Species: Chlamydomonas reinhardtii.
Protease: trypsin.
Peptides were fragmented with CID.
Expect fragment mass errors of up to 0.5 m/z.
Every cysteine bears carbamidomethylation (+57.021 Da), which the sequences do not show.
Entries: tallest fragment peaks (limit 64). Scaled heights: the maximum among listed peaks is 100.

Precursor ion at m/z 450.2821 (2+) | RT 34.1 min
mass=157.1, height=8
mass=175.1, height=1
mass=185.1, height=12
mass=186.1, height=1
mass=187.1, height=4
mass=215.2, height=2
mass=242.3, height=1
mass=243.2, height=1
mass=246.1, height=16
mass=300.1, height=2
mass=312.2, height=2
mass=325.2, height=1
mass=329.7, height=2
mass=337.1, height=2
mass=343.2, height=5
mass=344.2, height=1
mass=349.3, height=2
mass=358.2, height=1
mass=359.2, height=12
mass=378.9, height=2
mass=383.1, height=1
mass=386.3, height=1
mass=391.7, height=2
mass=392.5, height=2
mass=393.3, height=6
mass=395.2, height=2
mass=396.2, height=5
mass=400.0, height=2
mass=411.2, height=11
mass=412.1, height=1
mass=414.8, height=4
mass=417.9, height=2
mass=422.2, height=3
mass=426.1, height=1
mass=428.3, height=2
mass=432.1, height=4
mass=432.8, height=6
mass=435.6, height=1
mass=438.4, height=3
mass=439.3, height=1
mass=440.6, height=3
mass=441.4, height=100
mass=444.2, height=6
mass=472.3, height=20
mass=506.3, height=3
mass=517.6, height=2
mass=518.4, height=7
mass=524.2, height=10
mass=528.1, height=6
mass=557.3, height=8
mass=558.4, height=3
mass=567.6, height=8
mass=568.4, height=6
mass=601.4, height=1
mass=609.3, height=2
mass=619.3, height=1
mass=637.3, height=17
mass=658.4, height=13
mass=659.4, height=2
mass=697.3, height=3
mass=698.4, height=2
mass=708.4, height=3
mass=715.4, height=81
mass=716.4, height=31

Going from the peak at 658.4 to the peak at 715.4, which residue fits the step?
The two peaks differ by 57.0; this matches glycine (G), residue mass 57.0.

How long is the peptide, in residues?
It has 9 residues.

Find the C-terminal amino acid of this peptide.
Lysine (K).

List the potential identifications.
ALGTLPLSK [confident, 99%]

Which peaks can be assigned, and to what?
157.1 -> a2, 185.1 -> b2, 343.2 -> b4, 414.8 -> y8^2, 428.3 -> a5, 438.4 -> b5-18, 439.3 -> b5-18 isotope, 441.4 -> parent-18^2, 444.2 -> y4, 557.3 -> y5, 558.4 -> y5 isotope, 658.4 -> y6, 659.4 -> y6 isotope, 697.3 -> y7-18, 715.4 -> y7, 716.4 -> y7 isotope

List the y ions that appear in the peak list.
y4, y5, y6, y7 and y8.

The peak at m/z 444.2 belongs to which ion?
m/z 444.2, ion y4, the last 4 residues (PLSK), charge 1+.

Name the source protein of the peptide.
Uncharacterized protein (CHLRE_12g510000v5, A0A2K3D2N5), residues 230 to 238.